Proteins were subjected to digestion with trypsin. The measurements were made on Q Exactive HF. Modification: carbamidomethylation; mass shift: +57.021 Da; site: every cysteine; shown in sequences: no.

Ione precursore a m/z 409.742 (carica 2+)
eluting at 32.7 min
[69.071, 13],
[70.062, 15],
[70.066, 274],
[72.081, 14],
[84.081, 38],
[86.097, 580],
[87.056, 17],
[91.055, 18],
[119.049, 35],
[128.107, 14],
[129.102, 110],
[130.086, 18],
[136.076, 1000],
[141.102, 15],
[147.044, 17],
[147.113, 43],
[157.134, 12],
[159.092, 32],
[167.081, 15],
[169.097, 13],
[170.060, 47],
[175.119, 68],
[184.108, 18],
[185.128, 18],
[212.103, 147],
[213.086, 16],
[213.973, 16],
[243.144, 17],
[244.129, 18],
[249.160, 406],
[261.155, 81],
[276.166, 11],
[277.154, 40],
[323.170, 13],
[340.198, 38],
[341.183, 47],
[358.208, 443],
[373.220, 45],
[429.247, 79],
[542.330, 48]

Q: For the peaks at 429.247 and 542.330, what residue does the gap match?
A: A residue mass of 113.084, that of leucine or isoleucine (L/I), matches the observed gap of 113.083.

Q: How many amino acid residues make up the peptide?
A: It contains 7 residues.

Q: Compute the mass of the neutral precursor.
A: Evaluating 2 × (m/z − 1.00728) gives 817.469 Da.

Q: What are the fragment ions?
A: 147.11 is y1, 261.16 is y2, 358.21 is y3, 429.25 is y4, 542.33 is y5, 277.15 is b2, 129.10 is y1-H2O, 130.09 is y1-NH3, 243.14 is y2-H2O, 244.13 is y2-NH3, 340.20 is y3-H2O, 341.18 is y3-NH3, 249.16 is a2, 141.10 is int. AP-CO, 157.13 is int. IA-CO, 169.10 is int. AP, 184.11 is int. PN-CO, 185.13 is int. IA, 212.10 is int. PN, 70.07 is immonium P, 84.08 is immonium K-NH3, 86.10 is immonium L/I, 87.06 is immonium N, 136.08 is immonium Y

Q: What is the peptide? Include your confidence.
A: YIIAPNK
Estimated confidence: 99%

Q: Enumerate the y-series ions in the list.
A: y1, y2, y3, y4 and y5.